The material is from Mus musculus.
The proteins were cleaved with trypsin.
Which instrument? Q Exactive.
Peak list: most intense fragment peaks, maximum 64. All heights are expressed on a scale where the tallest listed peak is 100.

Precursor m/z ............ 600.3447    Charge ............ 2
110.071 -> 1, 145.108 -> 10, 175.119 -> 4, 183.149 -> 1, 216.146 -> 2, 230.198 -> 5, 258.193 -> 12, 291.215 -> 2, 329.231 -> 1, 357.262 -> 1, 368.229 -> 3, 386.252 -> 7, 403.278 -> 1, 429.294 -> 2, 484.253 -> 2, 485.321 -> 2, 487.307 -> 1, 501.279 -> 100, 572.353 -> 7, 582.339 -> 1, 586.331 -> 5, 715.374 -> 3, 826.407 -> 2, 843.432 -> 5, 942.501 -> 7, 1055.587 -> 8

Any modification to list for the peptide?
Yes, as follows: an iTRAQ 4-plex tag on the N-terminus.

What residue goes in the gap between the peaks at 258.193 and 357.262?
The distance between the peaks is 99.069, which fits the residue mass of valine (V), 99.068.

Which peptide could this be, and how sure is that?
* (itraq4)-LVQEGGSPIR: near certain

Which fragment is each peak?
[(258.19, "b(1)+"), (145.11, "cleaved tag"), (942.50, "y(9)+"), (586.33, "y(6)+"), (843.43, "y(8)+"), (230.20, "a(1)+"), (175.12, "y(1)+"), (715.37, "y(7)+"), (368.23, "y(3)-NH3+"), (485.32, "b(3)+"), (826.41, "y(8)-NH3+"), (357.26, "b(2)+")]

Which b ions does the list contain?
b1, b2 and b3.

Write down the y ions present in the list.
y1, y6, y7, y8 and y9.

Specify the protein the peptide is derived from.
Succinyl-CoA:3-ketoacid coenzyme A transferase 2A, mitochondrial (Oxct2a, Q9JJN4), residues 164 to 173 (other genes whose proteins hold it: 1).